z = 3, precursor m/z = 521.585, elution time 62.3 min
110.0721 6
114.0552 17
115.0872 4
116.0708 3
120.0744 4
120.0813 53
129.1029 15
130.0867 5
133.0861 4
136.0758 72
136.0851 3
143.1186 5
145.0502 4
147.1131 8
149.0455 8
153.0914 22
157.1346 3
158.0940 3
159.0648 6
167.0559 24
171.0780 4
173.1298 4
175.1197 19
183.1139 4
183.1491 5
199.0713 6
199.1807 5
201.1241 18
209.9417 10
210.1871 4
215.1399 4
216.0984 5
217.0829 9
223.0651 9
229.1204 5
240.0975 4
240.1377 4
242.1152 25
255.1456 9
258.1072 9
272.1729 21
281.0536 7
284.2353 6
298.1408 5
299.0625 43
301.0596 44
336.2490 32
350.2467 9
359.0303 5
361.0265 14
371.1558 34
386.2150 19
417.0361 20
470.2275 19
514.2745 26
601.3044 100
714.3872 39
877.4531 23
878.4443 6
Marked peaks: 175.1197 [y1 +R], 272.1729 [y2 +P], 386.2150 [y3 +N], 514.2745 [y4 +Q], 601.3044 [y5 +S], 714.3872 [y6 +L], 877.4531 [y7 +Y], 114.0552 [b1 +[Acetyl]-A], 242.1152 [b2 +Q], 371.1558 [b3 +E], 470.2275 [b4 +V], 158.0940 [y1-NH3], 255.1456 [y2-NH3], 173.1298 [int LS-CO], 183.1139 [int LS-H2O], 199.0713 [int SE-H2O], 201.1241 [int LS], 216.0984 [int SQ], 217.0829 [int SE], 229.1204 [int EV], 240.0975 [int QE-H2O], 258.1072 [int QE], 136.0758 [imm. Y]
Ranking:
  [Acetyl]-AQEVSEYLSQNPR, probability 99%
Modified residues: acetylation on the N-terminus
Molecular formula: C66H103N19O25
Theoretical neutral mass: 1561.7373 Da
Intensity explained: 54%
Cleavages seen: 11 of 12
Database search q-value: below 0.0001
Precursor neutral mass: 1561.733 Da
Residues whose order the peaks leave open: S5-E6

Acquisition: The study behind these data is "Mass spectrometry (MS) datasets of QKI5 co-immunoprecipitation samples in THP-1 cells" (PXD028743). The biological source of the sample is Homo sapiens. Experimental condition: strain: THP-1; material: nuclear lysate; treatment: anti-QKI5 immunoprecipitation. Protease used: trypsin. Measured on Q Exactive (HCD).